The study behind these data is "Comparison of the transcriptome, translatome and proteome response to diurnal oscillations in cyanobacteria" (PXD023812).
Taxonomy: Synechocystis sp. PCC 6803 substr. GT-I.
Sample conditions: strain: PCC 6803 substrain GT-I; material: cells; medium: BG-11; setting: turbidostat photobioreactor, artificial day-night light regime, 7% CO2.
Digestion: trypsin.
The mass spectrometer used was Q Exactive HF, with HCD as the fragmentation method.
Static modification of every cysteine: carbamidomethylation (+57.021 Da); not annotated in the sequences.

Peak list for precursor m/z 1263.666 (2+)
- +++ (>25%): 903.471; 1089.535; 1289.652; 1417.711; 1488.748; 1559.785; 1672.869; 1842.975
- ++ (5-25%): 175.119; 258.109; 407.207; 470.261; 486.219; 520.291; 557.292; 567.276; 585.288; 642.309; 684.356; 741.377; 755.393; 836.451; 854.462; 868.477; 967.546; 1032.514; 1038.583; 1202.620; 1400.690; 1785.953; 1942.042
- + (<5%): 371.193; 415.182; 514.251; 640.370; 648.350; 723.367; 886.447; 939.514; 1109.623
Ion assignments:
175.12 y1 +R
407.21 y3 +TM
520.29 y4 +L
648.35 y5 +Q
903.47 y8 +PGT
1032.51 y9 +E
1089.54 y10 +G
1202.62 y11 +I
1289.65 y12 +S
1417.71 y13 +Q
1488.75 y14 +A
1559.79 y15 +A
1672.87 y16 +I
1785.95 y17 +I
1842.98 y18 +G
1942.04 y19 +V
514.25 b5
585.29 b6 +A
684.36 b7 +V
741.38 b8 +G
854.46 b9 +I
967.55 b10 +I
1038.58 b11 +A
1109.62 b12 +A
886.45 y8-NH3
1400.69 y13-NH3
567.28 b6-H2O
723.37 b8-H2O
836.45 b9-H2O
557.29 a6
258.11 int GEA
371.19 int LGEA
415.18 int DLGE
Leading candidate: VDLGEAVGIIAAQSIGEPGTQLTMR
Assignment confidence: firm, 99%
Mods: none; Formula: C108H184N30O37S; Share of listed intensity explained: 93%; Bonds covered: 17 of 24; Source protein: DNA-directed RNA polymerase subunit beta' (rpoC2, P73334); Species: Synechocystis sp.